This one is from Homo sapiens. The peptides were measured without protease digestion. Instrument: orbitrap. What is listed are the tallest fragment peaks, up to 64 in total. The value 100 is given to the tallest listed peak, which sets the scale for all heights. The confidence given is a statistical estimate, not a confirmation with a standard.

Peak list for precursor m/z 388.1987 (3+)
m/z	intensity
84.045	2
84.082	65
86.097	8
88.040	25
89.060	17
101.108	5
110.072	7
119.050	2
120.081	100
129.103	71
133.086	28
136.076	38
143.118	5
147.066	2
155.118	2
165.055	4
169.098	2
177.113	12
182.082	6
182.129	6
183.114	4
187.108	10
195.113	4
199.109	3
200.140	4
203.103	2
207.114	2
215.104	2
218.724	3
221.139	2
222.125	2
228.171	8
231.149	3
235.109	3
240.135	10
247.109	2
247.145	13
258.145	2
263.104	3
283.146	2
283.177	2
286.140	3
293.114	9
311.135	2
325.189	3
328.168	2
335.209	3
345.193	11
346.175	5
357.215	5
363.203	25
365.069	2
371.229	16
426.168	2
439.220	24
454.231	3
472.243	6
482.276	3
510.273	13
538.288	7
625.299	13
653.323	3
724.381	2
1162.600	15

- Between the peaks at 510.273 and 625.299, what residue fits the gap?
  Taking the difference yields 115.026, in agreement with aspartate (D), residue mass 115.027.

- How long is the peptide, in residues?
  9 amino acid residues.

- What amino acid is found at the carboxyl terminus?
  Y (tyrosine).

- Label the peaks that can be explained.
  84.05,Imm-E-H2O
84.08,Imm-K-NH3
88.04,Imm-D
101.11,a1
120.08,Imm-F
136.08,Imm-Y
182.08,y1
182.13,b2-H2O
183.11,b2-NH3
187.11,internal DV-CO
200.14,b2
207.11,internal AY-CO
215.10,internal DV
228.17,internal VK
235.11,internal AY
240.14,internal KE-H2O
258.15,internal KE
263.10,internal FD
293.11,y2-H2O
335.21,a3
345.19,b3-H2O
346.18,b3-NH3
357.22,internal VKE
363.20,b3
426.17,internal YFD
439.22,y3
472.24,internal DVKE
482.28,a4
510.27,b4
538.29,y4
625.30,b5
653.32,y5

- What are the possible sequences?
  {"KAYFDVKEY": 0.99}

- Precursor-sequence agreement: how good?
  The m/z should be 388.1975 in theory, so the error is +3.1 ppm.